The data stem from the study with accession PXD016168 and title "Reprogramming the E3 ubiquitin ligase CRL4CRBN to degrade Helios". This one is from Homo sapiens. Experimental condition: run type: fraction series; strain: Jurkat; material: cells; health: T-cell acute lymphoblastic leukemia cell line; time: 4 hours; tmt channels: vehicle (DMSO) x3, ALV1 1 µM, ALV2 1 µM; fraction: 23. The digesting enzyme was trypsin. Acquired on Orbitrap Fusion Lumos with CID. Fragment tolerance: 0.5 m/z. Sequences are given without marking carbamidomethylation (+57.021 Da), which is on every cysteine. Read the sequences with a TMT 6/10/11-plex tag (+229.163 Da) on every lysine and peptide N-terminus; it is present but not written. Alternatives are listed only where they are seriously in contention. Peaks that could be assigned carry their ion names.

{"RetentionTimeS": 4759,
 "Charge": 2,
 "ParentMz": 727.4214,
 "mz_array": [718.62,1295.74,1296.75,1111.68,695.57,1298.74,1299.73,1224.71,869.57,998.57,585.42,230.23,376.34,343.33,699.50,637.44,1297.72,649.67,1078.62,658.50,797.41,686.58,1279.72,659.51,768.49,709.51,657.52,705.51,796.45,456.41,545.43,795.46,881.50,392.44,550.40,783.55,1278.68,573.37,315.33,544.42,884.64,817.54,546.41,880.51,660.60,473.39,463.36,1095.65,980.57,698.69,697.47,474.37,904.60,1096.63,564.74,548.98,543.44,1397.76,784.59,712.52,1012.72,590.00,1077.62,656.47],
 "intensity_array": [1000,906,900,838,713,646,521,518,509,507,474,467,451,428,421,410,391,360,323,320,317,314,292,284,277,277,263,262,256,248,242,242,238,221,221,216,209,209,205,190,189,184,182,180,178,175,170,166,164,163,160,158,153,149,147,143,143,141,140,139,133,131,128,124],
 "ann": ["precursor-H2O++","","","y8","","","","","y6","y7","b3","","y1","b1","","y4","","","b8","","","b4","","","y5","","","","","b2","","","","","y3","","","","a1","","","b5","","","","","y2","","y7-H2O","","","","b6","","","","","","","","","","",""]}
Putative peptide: IIETMSSSK (prob. 0.99)
Precursor mass error: +1.3 ppm | Explained intensity: 35% | Cleavages seen: 8 of 8 | Protein: Kinesin-like protein KIF20B (KIF20B, Q96Q89) | Residues: 1751-1759 | Taxon: Homo sapiens | Stretches of unproven order: none